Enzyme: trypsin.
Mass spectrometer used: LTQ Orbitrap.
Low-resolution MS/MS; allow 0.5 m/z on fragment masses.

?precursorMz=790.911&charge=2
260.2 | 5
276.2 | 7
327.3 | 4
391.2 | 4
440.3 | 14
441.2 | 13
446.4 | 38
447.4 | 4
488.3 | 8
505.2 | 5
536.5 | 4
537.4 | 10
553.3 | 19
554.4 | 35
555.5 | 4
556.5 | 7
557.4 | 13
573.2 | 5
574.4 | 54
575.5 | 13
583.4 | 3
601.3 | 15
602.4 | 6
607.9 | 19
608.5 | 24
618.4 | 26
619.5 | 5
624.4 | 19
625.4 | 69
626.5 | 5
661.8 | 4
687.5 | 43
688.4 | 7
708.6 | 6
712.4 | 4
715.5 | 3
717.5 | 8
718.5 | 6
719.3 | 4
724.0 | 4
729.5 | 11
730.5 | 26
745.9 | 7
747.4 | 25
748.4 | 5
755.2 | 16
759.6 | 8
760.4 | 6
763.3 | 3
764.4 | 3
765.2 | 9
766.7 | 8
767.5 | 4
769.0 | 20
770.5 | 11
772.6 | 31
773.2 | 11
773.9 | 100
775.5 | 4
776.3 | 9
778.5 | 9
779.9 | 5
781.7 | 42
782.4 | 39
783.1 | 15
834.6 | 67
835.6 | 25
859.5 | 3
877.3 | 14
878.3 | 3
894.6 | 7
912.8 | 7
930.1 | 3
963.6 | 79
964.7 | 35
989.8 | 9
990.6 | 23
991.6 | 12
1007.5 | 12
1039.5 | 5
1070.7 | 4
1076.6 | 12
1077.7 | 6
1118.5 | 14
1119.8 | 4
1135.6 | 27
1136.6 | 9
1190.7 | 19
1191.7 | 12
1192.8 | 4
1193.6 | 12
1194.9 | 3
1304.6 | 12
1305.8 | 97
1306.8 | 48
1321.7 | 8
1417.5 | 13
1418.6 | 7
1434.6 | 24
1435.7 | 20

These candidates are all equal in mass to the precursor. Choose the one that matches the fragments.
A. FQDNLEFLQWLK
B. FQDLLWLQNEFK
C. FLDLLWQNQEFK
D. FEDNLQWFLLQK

A fits best.

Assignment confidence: very strong
Fragment assignments: 260.2 (y2); 276.2 (b2); 391.2 (b3); 446.4 (y3); 447.4 (y3 iso1); 488.3 (b4-NH3); 505.2 (b4); 557.4 (y4-NH3); 574.4 (y4); 575.5 (y4 iso1); 601.3 (b5-NH3); 602.4 (b5-NH3 iso1); 618.4 (b5); 619.5 (b5 iso1); 687.5 (y5); 688.4 (y5 iso1); 717.5 (y11++); 729.5 (b6-H2O); 747.4 (b6); 748.4 (b6 iso1); 781.7 (parent-H2O++); 834.6 (y6); 835.6 (y6 iso1); 877.3 (b7-NH3); 878.3 (b7-NH3 iso1); 894.6 (b7); 963.6 (y7); 964.7 (y7 iso1); 990.6 (b8-NH3); 991.6 (b8-NH3 iso1); 1007.5 (b8); 1076.6 (y8); 1077.7 (y8 iso1); 1118.5 (b9-NH3); 1135.6 (b9); 1136.6 (b9 iso1); 1190.7 (y9); 1191.7 (y9 iso1); 1304.6 (b10-NH3); 1305.8 (y10); 1306.8 (y10 iso1); 1321.7 (b10)